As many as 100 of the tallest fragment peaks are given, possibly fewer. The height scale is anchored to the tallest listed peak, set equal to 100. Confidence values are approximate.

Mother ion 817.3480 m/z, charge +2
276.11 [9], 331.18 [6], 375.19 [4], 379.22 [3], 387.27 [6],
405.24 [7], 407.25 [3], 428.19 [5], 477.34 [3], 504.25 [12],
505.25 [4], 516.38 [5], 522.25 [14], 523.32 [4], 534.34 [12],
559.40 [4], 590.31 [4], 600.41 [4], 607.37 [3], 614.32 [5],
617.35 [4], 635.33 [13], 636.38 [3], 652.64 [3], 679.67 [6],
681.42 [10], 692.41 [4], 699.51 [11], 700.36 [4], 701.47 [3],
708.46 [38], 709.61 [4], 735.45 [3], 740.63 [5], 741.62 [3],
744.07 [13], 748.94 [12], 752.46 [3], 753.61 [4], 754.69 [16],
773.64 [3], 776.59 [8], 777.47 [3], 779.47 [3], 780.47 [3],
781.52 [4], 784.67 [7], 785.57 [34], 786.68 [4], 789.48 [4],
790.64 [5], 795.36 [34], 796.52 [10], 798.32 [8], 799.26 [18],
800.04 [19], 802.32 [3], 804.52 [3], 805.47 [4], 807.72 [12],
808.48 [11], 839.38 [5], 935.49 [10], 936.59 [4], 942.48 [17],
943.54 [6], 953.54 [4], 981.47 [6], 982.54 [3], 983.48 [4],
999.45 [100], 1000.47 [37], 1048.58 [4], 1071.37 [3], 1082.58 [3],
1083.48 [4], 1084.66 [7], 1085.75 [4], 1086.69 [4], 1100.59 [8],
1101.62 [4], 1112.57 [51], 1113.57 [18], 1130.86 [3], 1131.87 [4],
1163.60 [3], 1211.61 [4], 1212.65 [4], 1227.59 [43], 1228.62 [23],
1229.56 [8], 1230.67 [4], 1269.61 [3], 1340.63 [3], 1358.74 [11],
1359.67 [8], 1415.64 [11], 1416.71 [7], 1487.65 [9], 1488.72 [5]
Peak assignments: 276.11: b3+ or y2+ | 379.22: a4+ | 387.27: y3-H2O+ | 405.24: y3+ | 407.25: b4+ | 504.25: b5-H2O+ | 516.38: y4-H2O+ | 522.25: b5+ | 523.32: b5+ iso1 | 534.34: y4+ | 607.37: a6+ | 614.32: y10++ | 617.35: b6-H2O+ | 635.33: b6+ | 636.38: b6+ iso1 | 681.42: y5+ | 692.41: b7+ | 699.51: y12-H2O++ | 708.46: y12++ | 744.07: y13++ | 795.36: y6+ | 796.52: y6+ iso1 | 839.38: b8+ | 935.49: b9-H2O+ | 936.59: b9-H2O+ iso1 | 942.48: y7+ | 943.54: y7+ iso1 | 953.54: b9+ | 981.47: y8-H2O+ | 999.45: y8+ | 1000.47: y8+ iso1 | 1082.58: b10-H2O+ | 1083.48: b10-NH3+ | 1100.59: b10+ | 1101.62: b10+ iso1 | 1112.57: y9+ | 1113.57: y9+ iso1 | 1211.61: b11-H2O+ | 1227.59: y10+ | 1228.62: y10+ iso1 | 1229.56: b11+ | 1230.67: b11+ iso1 | 1358.74: y11+ or b12+ | 1415.64: y12+ | 1416.71: y12+ iso1 | 1487.65: b13+ | 1488.72: b13+ iso1
Putative peptide: FAGMDLGM(ox)NFEEEK
Confidence: 0.99
Other candidates: none
Modified residues: oxidation on M8; Molecular formula: C70H104N16O25S2; Precursor error: +0.9 ppm; Explained intensity: 67%; Bonds covered: 11 of 13; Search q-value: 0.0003; Order not fixed by the main ion series: G3-M4

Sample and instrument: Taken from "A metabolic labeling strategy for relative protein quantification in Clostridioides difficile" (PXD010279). Source organism: Clostridioides difficile 630. Sample conditions: strain: 630Δerm; material: cells; extract: cytosolic protein fraction; medium: brain heart infusion (BHI) complex medium; time: late exponential phase; internal standard: 15N-labelled cells grown on 15N-CDCM. The digest was prepared with trypsin. Data were collected with CID fragmentation on LTQ Orbitrap Velos. MS2 resolution: low (0.5 m/z tolerance).